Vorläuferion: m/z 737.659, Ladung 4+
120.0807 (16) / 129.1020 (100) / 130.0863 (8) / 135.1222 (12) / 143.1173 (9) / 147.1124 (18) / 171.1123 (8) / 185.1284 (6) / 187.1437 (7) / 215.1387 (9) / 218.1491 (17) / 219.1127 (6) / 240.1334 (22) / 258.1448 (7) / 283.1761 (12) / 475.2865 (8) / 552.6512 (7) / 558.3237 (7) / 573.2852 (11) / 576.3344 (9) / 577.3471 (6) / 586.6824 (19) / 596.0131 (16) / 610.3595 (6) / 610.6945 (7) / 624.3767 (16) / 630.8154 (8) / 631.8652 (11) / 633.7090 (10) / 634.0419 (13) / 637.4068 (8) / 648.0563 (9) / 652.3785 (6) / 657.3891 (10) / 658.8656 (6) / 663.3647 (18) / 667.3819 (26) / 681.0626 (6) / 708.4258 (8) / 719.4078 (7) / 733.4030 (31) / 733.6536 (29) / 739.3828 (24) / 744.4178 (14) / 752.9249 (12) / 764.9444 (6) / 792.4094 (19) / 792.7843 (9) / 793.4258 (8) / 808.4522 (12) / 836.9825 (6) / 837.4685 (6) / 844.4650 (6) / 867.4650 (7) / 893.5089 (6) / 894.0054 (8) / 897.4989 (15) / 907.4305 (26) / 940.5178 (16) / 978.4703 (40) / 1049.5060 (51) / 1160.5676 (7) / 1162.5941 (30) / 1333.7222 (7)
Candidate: KELSDIAHRIVAPGKGILAADESTGSIAK (prob. 99%)
PTMs: none; Elemental formula: C128H219N37O42; Cleavages seen: 17 of 28; From protein: Fructose-bisphosphate aldolase A (ALDOA, P04075); Order not fixed by the main ion series: L3-D5, I6-V11, P13-G14, K15-G16, G25-I27
Ion assignments: 147.1124 y1 | 218.1491 y2 | 475.2865 y5 | 576.3344 y6 | 663.3647 y7 | 792.4094 y8 | 907.4305 y9 | 978.4703 y10 | 1049.5060 y11 | 1162.5941 y12 | 897.4989 y27^3+ | 940.5178 y28^3+ | 258.1448 b2 | 573.2852 b5 | 631.8652 b11^2+ | 667.3819 b12^2+ | 744.4178 b14^2+ | 836.9825 b16^2+ | 558.3237 b16^3+ | 893.5089 b17^2+ | 596.0131 b17^3+ | 633.7090 b18^3+ | 657.3891 b19^3+ | 681.0626 b20^3+ | 719.4078 b21^3+ | 129.1020 y1-18 | 130.0863 y1-17 | 240.1334 b2-18 | 658.8656 b12-17^2+ | 733.4030 precursor-17^4+ | 143.1173 VA-28 internal | 171.1123 VA internal | 185.1284 IA internal | 283.1761 PGK internal | 634.0419 b18^3+ iso1 | 733.6536 precursor-17^4+ iso1 | 894.0054 b17^2+ iso1

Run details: The sample is from Homo sapiens. Protein digestion was performed with trypsin. Peptide fragmentation: HCD.